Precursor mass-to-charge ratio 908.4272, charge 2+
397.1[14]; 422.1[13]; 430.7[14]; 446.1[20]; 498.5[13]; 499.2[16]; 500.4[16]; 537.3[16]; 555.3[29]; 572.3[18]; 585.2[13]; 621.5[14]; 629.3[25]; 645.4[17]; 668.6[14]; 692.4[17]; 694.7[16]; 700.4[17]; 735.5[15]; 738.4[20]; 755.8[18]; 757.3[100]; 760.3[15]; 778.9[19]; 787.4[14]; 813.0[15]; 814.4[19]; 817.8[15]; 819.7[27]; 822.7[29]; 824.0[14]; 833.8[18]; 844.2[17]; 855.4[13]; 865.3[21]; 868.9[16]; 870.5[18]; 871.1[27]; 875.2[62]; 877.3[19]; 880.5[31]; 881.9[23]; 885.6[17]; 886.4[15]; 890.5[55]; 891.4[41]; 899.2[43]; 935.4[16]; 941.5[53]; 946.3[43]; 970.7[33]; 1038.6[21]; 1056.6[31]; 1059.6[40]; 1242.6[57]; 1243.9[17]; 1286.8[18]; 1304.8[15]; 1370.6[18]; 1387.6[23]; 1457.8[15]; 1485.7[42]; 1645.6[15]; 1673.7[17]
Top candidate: [Carbamidomethyl]-IC[Carbamidomethyl]DQWDALGSLTHSR
Assignment confidence: fairly high
PTMs: carbamidomethylation on the N-terminus and carbamidomethylation on C2
Calculated mass: 1814.8370 Da
Mass error: +1.6 ppm
Intensity explained: 39%
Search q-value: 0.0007
Peaks accounted for:
446.1,b(3)
500.4,y(4)
700.4,y(6)
757.3,y(7)
760.3,b(5)
870.5,y(8)
875.2,b(6)
899.2,parent-H2O++
941.5,y(9)
946.3,b(7)
1056.6,y(10)
1059.6,b(8)
1242.6,y(11)
1370.6,y(12)
1485.7,y(13)
1645.6,y(14)

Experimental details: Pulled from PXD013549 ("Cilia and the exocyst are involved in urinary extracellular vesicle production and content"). The sample was obtained from Canis lupus familiaris. Recorded for this sample: strain: MDCK; material: extracellular vesicles from conditioned medium; medium: MEM with 5% exosome-depleted FBS; extract: ultracentrifugation pellet, tryptic digest. Digestion: trypsin. Acquisition was done on LTQ Orbitrap Elite. Low-resolution MS/MS; allow 0.5 m/z on fragment masses.